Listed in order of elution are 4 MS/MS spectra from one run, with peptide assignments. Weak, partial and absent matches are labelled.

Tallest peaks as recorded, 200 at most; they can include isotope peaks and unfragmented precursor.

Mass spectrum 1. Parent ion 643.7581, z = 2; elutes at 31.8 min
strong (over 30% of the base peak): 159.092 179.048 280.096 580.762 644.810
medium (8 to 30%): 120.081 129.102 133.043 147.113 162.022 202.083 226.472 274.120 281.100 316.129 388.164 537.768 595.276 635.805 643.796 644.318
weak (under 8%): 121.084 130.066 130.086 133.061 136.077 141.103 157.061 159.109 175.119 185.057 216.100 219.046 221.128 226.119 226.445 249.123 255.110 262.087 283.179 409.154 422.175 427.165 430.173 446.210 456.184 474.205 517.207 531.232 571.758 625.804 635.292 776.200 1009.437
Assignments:
179.048  y1 +C(+57.02)
280.096  y2 +T
427.165  y3 +F
202.083  b2 +SN
388.164  b3 +W
517.207  b4 +E
262.087  y2-H2O
409.154  y3-H2O
185.057  b2-NH3
216.100  int. NT
221.128  int. TF-CO
249.123  int. TF
316.129  int. WE
430.173  int. NWE
120.081  F immonium
133.043  C(cam) immonium
159.092  W immonium
121.084  F immonium M+1
281.100  y2 M+1
Top hit: SNWEAGNTFTC(+57.02)
Probability: 99%
Molecular formula: C54H75N15O20S
Precursor mass error: -1.3 ppm
Termini: one end was not made by the enzyme

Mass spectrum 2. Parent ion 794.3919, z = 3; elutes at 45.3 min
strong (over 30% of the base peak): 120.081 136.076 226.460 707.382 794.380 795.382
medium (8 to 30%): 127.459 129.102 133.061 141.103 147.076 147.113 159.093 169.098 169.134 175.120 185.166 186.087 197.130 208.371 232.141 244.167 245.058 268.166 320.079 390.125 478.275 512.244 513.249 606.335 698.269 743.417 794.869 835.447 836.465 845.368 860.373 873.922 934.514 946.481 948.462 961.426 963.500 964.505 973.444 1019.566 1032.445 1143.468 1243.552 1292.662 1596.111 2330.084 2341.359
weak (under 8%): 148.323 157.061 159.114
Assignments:
175.120  y1 +R
232.141  y2 +G
478.275  y4 +FV
606.335  y6 +GA
707.382  y7 +T
835.447  y8 +Q
963.500  y9 +Q
1292.662  y12 +SEI
186.087  b2 +AN
946.481  y9-NH3
698.269  b7-NH3
120.081  F immonium
964.505  y9 M+1
Top hit: ANNSDNVFQVSEIQQTGAFVGR
Probability: 90%
Molecular formula: C101H157N31O36
Precursor mass error: +5.5 ppm

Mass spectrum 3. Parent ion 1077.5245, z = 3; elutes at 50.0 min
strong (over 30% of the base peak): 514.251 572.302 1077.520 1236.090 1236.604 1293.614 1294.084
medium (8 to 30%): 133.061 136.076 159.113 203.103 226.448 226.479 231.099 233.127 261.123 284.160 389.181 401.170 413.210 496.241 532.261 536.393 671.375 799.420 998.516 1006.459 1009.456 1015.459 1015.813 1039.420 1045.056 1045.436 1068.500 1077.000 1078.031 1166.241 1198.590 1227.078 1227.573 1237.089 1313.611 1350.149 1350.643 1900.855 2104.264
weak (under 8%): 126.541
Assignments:
572.302  y6
671.375  y7 +V
799.420  y8 +Q
1236.090  y24 2+
1293.614  y25 2+ +D
1350.149  y26 2+ +I
231.099  b2 +TE
532.261  b5 +STL
1227.078  y24-H2O 2+
401.170  b4-H2O
514.251  b5-H2O
203.103  a2
1077.520  precursor 3+
1227.573  y24-H2O 2+ M+1
1350.643  y26 2+ M+1
Top hit: TESTLIDPGLDTADHGFFDTQGIQVPGAEAK
Probability: 60%

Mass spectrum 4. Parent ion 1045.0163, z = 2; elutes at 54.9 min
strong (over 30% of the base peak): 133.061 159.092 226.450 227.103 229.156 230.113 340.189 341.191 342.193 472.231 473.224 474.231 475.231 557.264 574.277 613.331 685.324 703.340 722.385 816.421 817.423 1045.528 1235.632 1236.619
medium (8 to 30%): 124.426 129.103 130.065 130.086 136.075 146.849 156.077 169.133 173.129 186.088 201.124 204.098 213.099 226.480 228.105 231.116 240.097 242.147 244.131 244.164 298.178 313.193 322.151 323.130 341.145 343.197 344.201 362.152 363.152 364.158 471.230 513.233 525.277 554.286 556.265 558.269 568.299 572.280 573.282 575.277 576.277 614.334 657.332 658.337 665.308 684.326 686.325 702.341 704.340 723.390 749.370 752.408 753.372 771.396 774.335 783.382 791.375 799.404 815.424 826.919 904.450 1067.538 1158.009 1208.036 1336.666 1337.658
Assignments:
156.077  y1 +H
213.099  y2 +G
791.375  y7
904.450  y8 +L
1067.538  y9 +Y
1235.632  y11 +PA
1336.666  y12 +T
568.299  b5
753.372  b7 +NA
665.308  b6-NH3
1337.658  b13-H2O
201.124  a2
136.075  Y immonium
Top hit: LDLPENATPAYLGFNLFGH
Probability: 75%

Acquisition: FLAG immunoprecipitation from cell lysates; reduction with TCEP, alkylation with iodoacetamide, trypsin digestion 16 h at 37 °C, C18 cleanup; LC-MS/MS on Orbitrap, Proteome Discoverer results. Conditions of this sample: organism: Mycobacterium smegmatis; material: cell lysate immunoprecipitate; treatment: anti-FLAG pull-down; time: 12 h growth. Protein cleavage by trypsin. Fragmentation by HCD; spectra measured on orbitrap.